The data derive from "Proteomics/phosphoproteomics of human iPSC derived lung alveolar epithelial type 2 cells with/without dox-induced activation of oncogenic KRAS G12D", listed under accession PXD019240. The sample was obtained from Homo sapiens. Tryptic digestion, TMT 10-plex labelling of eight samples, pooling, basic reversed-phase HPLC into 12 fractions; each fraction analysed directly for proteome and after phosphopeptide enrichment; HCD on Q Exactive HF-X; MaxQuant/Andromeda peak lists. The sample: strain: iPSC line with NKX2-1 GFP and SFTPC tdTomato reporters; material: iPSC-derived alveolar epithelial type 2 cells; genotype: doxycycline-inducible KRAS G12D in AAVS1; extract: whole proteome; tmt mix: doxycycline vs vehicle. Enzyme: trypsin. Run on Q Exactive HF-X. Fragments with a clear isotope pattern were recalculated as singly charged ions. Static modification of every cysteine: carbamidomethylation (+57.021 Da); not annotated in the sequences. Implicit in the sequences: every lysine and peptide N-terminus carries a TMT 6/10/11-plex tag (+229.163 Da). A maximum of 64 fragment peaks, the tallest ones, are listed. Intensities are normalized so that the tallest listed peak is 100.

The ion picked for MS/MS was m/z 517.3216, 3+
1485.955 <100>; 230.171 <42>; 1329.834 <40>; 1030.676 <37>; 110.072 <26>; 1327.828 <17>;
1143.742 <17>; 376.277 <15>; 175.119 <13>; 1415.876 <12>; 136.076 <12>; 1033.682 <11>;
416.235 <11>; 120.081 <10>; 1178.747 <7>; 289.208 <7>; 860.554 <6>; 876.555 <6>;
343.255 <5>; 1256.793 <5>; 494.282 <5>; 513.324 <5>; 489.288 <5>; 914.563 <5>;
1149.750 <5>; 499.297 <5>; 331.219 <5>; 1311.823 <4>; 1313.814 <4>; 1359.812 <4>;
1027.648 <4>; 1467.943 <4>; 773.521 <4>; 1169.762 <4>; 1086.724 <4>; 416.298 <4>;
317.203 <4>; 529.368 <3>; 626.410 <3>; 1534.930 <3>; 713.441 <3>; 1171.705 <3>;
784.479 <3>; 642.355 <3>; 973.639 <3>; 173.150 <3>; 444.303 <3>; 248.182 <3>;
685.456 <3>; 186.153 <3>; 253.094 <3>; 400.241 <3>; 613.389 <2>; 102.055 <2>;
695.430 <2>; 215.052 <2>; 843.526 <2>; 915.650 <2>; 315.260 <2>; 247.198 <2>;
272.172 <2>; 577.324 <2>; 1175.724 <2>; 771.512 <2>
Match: SM[+15.9949]LLSAIGKR
Confidence: strong, 90%
Modifications: oxidation on M2
Chemical formula: C62[13C]8H126N16[15N]2O18S
Calculated monoisotopic mass: 1548.9427 Da
Intensity explained: 20%
Source protein: ATP-binding cassette sub-family F member 2 (ABCF2, Q9UG63)
Residues: 125-134
Protein's organism: Homo sapiens
Stretches of unproven order: A6-K9
Annotation: 175.12: y1, 773.52: y5, 860.55: y6, 973.64: y7, 1086.72: y8, 317.20: b1, 577.32: b3, 685.46: y4-NH3, 843.53: y6-NH3, 1169.76: y9-CH4SO, 400.24: b2-CH4SO, 513.32: b3-CH4SO, 626.41: b4-CH4SO, 713.44: b5-CH4SO, 784.48: b6-CH4SO, 289.21: a1, 230.17: tag ion